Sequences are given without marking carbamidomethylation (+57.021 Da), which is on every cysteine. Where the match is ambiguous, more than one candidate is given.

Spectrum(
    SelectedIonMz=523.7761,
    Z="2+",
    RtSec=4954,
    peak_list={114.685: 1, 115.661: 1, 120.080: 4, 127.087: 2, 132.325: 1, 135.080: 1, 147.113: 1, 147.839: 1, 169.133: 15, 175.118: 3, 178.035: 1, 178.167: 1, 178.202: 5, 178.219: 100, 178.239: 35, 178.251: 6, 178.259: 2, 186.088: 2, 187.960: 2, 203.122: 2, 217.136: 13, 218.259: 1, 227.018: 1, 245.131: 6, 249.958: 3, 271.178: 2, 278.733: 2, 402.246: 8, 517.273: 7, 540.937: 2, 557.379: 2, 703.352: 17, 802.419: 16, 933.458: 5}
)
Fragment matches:
175.118: y1 +R
402.246: y3 +IN
517.273: y4 +D
703.352: y5 +W
802.419: y6 +V
933.458: y7 +M
245.131: b2 +LM
217.136: a2
Putative peptide: LMVWDINR
Probability correct: 70%
Alternatives: LMVWDLNR (prob. 30%)
Neutral mass: 1045.538 Da

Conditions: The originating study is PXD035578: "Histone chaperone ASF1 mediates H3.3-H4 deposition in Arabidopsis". Sample organism: Arabidopsis thaliana. Sample conditions: strain: Col-0; method: IP-MS, 140 min gradient, Orbitrap. The sample was digested using trypsin. The fragmentation method was HCD.